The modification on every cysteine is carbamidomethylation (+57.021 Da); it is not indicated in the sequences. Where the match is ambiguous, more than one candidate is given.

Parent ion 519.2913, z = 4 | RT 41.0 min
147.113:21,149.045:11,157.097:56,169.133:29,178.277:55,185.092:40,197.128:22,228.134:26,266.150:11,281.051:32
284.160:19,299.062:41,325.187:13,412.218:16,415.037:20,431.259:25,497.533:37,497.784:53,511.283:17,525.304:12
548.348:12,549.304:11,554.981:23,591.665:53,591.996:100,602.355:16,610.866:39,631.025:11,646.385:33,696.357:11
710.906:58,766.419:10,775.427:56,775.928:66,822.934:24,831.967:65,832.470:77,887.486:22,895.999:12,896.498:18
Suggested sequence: SPVQLEEAPFSRRFGLLK
Reliability: 99%
Mass error: -0.5 ppm
Matched intensity: 72%
Cleavages seen: 10 of 17
Protein match: Protein phosphatase 1 regulatory subunit 12C (PPP1R12C, Q9BZL4)
Residues: 407-424
Residues whose order the peaks leave open: P9-F14, G15-L17
Identified fragments:
147.113:21 (y(1)),149.045:11 (unknown),157.097:56 (a(2)),169.133:29 (int(PV-CO)),178.277:55 (unknown),185.092:40 (b(2)),197.128:22 (int(PV)),228.134:26 (int(VQ)),266.150:11 (b(3)-H2O),281.051:32 (unknown)
284.160:19 (b(3)),299.062:41 (unknown),325.187:13 (int(PVQ)),412.218:16 (b(4)),415.037:20 (unknown),431.259:25 (y(11) 3+),497.533:37 (y(17) 4+),497.784:53 (y(17) 4+ isotope),511.283:17 (unknown),525.304:12 (b(5))
548.348:12 (unknown),549.304:11 (unknown),554.981:23 (y(14) 3+),591.665:53 (unknown),591.996:100 (unknown),602.355:16 (y(10)-NH3 2+),610.866:39 (y(10) 2+),631.025:11 (unknown),646.385:33 (y(11) 2+),696.357:11 (int(PVQLEE))
710.906:58 (y(12) 2+),766.419:10 (y(13)-H2O 2+),775.427:56 (y(13) 2+),775.928:66 (y(13) 2+ isotope),822.934:24 (b(14) 2+),831.967:65 (y(14) 2+),832.470:77 (y(14) 2+ isotope),887.486:22 (y(15)-NH3 2+),895.999:12 (y(15) 2+),896.498:18 (y(15) 2+ isotope)

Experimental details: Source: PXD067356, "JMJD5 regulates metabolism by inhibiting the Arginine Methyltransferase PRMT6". Species listed for the study: Homo sapiens and Mus musculus. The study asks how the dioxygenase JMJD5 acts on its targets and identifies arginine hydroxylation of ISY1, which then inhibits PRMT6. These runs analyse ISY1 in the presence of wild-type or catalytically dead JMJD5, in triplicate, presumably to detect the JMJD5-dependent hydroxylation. Proteolysis: trypsin. The mass spectrometer used was Orbitrap Fusion Lumos, with HCD as the fragmentation method.